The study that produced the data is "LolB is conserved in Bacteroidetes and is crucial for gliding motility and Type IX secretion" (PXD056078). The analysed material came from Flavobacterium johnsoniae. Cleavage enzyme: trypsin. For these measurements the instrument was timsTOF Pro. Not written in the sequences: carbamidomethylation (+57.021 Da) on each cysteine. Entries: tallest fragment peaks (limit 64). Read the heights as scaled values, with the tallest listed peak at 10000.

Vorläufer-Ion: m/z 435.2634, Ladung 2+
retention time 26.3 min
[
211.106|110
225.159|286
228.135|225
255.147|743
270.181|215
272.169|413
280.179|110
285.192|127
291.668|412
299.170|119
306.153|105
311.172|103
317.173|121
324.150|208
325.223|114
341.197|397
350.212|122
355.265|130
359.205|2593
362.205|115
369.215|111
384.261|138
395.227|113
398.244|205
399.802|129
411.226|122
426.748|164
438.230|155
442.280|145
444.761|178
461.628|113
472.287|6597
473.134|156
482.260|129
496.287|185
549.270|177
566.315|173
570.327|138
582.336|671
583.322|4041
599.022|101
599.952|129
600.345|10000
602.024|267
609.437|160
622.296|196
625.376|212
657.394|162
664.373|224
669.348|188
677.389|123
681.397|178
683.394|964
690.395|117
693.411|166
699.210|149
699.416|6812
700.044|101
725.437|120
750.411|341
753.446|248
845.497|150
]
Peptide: GLVQISPR
Chance of being right: 99%
Mods: none
Molecular formula: C38H68N12O11
Calculated monoisotopic mass: 868.5131 Da
Mass error: -0.9 ppm
Precursor neutral mass: 868.512 Da
Residues whose order the peaks leave open: G1-L2, P7-R8
Fragment ions: [(272.169, "y(2)"), (359.205, "y(3)"), (472.287, "y(4)"), (600.345, "y(5)"), (699.416, "y(6)"), (350.212, "y(6) 2+"), (270.181, "b(3)"), (398.244, "b(4)"), (255.147, "y(2)-NH3"), (341.197, "y(3)-H2O"), (228.135, "y(4)-NH3 2+"), (582.336, "y(5)-H2O"), (583.322, "y(5)-NH3"), (291.668, "y(5)-H2O 2+"), (681.397, "y(6)-H2O"), (677.389, "b(7)-H2O"), (426.748, "precursor-NH3 2+")]